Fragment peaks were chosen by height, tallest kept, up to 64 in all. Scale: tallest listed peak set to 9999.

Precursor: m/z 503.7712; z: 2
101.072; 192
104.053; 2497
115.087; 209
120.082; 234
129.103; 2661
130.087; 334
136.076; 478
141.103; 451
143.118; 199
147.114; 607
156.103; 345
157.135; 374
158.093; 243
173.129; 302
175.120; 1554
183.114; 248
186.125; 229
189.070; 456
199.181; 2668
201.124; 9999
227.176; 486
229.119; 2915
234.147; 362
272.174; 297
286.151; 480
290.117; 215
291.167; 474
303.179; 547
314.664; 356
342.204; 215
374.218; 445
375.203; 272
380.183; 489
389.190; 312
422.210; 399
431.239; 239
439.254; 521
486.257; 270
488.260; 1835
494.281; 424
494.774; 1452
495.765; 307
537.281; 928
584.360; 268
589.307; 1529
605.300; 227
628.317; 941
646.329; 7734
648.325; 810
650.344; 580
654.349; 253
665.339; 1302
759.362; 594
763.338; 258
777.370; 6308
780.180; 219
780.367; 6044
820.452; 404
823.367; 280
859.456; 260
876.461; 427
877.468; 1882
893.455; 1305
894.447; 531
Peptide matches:
1. IIDQYAQR - 99%
PTMs: none; Intensity explained: 26%; Bond coverage: 7 of 7; Stretches of unproven order: none
Ions assigned: immonium Q 101.072; immonium Y 136.076; y1-NH3 158.093; y1 175.120; a2 199.181; b2 227.176; y2-NH3 286.151; y2 303.179; b3 342.204; y3 374.218; p-H2O^2 494.774; y4 537.281; y5 665.339; y6-NH3 763.338; y6 780.367; y7 893.455
Looks chimeric with: DIMGTGQGAR (2+), giving b2 229.119; y4 431.239; y5 488.260; y6 589.307; y7 646.329; y8 777.370

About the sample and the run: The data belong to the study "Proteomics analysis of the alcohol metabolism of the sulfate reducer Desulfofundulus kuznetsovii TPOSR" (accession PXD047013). The material is from Desulfofundulus sp. TPOSR. Protein digestion was performed with trypsin. Instrument: Orbitrap Exploris 480; fragmentation: HCD.